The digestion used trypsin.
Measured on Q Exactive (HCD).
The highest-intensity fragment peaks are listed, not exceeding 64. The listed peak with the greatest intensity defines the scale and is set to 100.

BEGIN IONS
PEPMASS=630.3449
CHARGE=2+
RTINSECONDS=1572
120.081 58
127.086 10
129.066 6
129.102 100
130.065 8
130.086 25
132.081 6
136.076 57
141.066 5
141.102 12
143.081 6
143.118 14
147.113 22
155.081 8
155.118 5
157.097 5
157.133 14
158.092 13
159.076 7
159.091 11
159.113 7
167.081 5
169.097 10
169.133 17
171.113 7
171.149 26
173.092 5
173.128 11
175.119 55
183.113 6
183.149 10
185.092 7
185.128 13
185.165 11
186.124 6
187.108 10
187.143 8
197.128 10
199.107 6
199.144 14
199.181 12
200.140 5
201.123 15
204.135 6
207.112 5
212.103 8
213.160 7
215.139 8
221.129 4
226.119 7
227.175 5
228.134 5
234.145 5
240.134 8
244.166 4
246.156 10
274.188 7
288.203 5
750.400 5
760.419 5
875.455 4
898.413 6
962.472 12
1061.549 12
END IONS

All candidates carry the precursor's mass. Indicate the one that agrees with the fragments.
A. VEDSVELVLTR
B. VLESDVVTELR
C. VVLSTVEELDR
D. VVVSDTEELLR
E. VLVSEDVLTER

D

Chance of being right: 0.99
Assigned peaks: y1-NH3 = 158.092; a2 = 171.149; y1 = 175.119; b2 = 199.144; y2 = 288.203; y6 = 760.419; y7 = 875.455; y8 = 962.472; y9 = 1061.549